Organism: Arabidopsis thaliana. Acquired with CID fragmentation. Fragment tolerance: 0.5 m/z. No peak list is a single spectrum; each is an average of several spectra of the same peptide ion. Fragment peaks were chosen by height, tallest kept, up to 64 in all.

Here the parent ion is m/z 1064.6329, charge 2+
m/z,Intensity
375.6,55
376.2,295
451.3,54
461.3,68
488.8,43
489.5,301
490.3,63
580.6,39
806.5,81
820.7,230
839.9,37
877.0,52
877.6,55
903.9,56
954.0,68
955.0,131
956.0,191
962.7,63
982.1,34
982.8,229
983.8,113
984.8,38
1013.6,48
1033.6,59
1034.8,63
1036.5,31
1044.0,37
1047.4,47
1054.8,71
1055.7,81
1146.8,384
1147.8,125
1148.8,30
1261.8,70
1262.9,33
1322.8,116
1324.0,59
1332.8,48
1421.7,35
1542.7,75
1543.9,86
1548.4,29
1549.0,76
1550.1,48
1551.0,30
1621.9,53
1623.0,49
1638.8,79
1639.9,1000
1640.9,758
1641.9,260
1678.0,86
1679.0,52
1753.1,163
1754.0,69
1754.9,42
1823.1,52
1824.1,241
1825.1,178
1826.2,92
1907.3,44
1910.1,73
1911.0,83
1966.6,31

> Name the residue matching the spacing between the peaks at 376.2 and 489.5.
The two peaks differ by 113.3; this matches leucine or isoleucine (L/I), residue mass 113.1.

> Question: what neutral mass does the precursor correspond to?
Subtract 1.00728 from the m/z and multiply the result by 2: 2127.251 Da.

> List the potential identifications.
(itraq8)-ALPPLADLARPEEK(itraq8)
Match probability: 0.99

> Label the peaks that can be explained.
[(376.2, "b1"), (451.3, "y1"), (461.3, "a2"), (489.5, "b2"), (490.3, "b2 M+1"), (580.6, "y2"), (806.5, "y4"), (820.7, "y12(2+)"), (877.0, "y13(2+)"), (962.7, "y5"), (982.8, "b7"), (983.8, "b7 M+1"), (1033.6, "y6"), (1055.7, "p-H2O(2+)"), (1146.8, "y7"), (1147.8, "y7 M+1"), (1261.8, "y8"), (1262.9, "y8 M+1"), (1322.8, "b10"), (1324.0, "b10 M+1"), (1332.8, "y9"), (1549.0, "b12"), (1550.1, "b12 M+1"), (1621.9, "y12-H2O"), (1639.9, "y12"), (1640.9, "y12 M+1"), (1678.0, "b13"), (1679.0, "b13 M+1"), (1753.1, "y13"), (1754.0, "y13 M+1")]

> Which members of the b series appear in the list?
b1, b2, b7, b10, b12 and b13.

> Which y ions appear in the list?
y1, y2, y4, y5, y6, y7, y8, y9, y12 and y13.

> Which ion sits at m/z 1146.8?
That's y7 at m/z 1146.8, in other words the last 7 residues (LARPEEK), charge 1+.

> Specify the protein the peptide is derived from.
Probable glutamyl endopeptidase, chloroplastic (GEP, Q8VZF3), residues 145 to 158.